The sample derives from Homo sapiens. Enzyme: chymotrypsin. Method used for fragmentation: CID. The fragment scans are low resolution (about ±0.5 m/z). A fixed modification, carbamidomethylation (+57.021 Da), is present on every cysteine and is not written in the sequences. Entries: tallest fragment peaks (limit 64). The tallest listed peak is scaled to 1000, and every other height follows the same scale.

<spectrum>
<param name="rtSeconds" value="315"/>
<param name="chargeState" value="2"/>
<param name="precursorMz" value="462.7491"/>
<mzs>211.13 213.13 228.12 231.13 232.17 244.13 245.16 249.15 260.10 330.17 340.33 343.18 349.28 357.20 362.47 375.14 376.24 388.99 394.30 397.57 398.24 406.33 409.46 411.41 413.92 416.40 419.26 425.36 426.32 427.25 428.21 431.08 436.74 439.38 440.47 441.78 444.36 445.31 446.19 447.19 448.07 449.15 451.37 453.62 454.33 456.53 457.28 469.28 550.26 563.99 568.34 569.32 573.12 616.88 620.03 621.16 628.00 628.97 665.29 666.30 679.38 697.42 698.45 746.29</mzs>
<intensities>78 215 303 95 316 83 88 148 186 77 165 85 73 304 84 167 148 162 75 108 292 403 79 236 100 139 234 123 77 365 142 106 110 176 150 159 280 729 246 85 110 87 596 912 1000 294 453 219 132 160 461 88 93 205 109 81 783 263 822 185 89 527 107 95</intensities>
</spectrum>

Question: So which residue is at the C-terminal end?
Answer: That is glycine (G).

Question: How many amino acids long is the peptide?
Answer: 9 residues.

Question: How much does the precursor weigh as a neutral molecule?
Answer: The m/z less the proton mass (1.00728), all multiplied by 2, is 923.484 Da.

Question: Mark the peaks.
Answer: 213.13 y_2 +HG, 398.24 y_4 +GK, 469.28 y_5 +A, 568.34 y_6 +V, 697.42 y_7 +E, 349.28 y_7++, 406.33 y_8++ +N, 228.12 b_2 +LN, 357.20 b_3 +E, 679.38 y_7-H2O, 211.13 b_2-NH3, 453.62 precursor-H2O++, 569.32 y_6 isotope, 698.45 y_7 isotope

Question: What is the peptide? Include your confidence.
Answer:
* LNEVAGKHG	99%

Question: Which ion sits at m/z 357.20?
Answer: The peak at m/z 357.20 belongs to b_3, i.e. the first 3 residues (LNE), charge 1+.

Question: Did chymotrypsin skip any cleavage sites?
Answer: 1, on the C-terminal side of L1.

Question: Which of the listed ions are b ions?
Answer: b2 and b3.

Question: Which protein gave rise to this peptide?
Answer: Argininosuccinate synthase (ASS1, P00966), residues 254 to 262.